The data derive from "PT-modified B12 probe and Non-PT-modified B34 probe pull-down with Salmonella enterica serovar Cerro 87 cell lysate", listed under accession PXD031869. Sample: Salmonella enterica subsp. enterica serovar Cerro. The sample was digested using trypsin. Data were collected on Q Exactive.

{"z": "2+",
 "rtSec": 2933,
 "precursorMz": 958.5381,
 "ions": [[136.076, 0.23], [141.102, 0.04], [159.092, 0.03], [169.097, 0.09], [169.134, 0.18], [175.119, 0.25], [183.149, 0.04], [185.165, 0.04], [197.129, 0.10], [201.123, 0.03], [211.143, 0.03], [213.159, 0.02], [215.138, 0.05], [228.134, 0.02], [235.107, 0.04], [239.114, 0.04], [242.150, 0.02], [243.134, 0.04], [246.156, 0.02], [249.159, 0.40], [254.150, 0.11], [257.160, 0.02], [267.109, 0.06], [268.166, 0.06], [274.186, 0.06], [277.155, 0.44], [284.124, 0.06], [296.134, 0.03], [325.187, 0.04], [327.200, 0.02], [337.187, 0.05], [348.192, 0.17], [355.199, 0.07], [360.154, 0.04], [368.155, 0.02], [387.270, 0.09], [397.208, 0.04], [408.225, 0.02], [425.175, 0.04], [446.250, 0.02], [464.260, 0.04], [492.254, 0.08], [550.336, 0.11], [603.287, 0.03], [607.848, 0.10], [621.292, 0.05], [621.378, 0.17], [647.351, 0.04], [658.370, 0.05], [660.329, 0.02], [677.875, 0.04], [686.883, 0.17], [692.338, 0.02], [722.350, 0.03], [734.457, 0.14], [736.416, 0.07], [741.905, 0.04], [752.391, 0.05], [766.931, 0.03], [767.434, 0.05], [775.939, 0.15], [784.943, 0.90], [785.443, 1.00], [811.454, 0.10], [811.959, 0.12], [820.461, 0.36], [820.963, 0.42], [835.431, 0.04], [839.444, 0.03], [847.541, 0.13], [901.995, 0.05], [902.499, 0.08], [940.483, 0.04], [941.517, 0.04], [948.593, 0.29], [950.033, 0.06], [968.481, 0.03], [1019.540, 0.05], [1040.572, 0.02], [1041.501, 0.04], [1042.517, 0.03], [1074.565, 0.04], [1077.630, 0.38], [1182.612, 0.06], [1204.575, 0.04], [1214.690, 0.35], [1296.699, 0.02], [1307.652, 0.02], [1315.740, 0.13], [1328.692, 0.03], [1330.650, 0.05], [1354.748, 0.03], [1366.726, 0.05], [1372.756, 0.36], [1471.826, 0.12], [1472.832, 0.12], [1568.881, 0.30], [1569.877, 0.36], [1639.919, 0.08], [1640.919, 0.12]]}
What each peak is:
175.12  y1
274.19  y2
387.27  y3
550.34  y4
621.38  y5
734.46  y6
847.54  y7
948.59  y8
1077.63  y9
1214.69  y10
607.85  y10 2+
1315.74  y11
658.37  y11 2+
1372.76  y12
686.88  y12 2+
1471.83  y13
736.42  y13 2+
1568.88  y14
784.94  y14 2+
1639.92  y15
820.46  y15 2+
902.00  y16 2+
277.16  b2
348.19  b3
839.44  b8
968.48  b9
1182.61  b11
1366.73  b13
257.16  y2-NH3
1354.75  y12-H2O
677.88  y12-H2O 2+
775.94  y14-H2O 2+
811.45  y15-H2O 2+
249.16  a2
940.48  a9
950.03  p-NH3 2+
141.10  int. AP-CO
169.10  int. AP
169.13  int. PV-CO
185.17  int. LV-CO
197.13  int. PV
213.16  int. LV
215.14  int. TL
235.11  int. YA
239.11  int. TH
254.15  int. PVG
267.11  int. HE
268.17  int. APV
296.13  int. GTH
325.19  int. APVG
355.20  int. PVGT
368.16  int. THE
425.18  int. GTHE
492.25  int. PVGTH
136.08  imm. Y
785.44  y14 2+ iso1
811.96  y15-H2O 2+ iso1
820.96  y15 2+ iso1
902.50  y16 2+ iso1
1472.83  y13 iso1
1569.88  y14 iso1
1640.92  y15 iso1
Possible sequences:
- IYAPVGTHETLLAYLVR [0.99]
Modified residues: none
Molecular formula: C90H142N22O24
Intensity explained: 88%
Backbone bonds with an ion: 16 of 16
Precursor neutral mass: 1915.062 Da